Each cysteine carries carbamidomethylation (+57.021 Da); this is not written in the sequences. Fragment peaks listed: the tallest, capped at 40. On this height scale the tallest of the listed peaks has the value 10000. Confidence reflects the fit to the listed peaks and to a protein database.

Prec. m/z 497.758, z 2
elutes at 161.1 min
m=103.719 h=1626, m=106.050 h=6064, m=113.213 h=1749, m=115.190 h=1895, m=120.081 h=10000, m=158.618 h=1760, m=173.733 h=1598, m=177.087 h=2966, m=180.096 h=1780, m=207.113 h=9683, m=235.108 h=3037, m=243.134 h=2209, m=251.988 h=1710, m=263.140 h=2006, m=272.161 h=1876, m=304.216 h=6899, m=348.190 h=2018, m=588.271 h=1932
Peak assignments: y1 (106.050), Imm-F (120.081), y2 (177.087), a2 (207.113), b2 (235.108), int LE (243.134), y3-18 (272.161), b3 (348.190), b5-18 (588.271)
Possible sequences:
1. SFLEEVLAS: near certain
Modifications: none
Chemical formula: C45H71N9O16
Protein match: Vacuolar protein sorting-associated protein 45 (VPS45, Q9NRW7)
Residues: 542-550
Protein's organism: Homo sapiens
Neutral mass: 993.501 Da
Residues the ladder does not order: S1-F2, E4-L7

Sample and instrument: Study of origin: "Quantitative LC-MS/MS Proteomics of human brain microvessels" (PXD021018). Sample species: Homo sapiens. The sample: material: brain microvessels; extract: tryptic peptides (FASP). Proteolysis was carried out with trypsin. MS2 spectra: HCD, acquired on Q Exactive HF.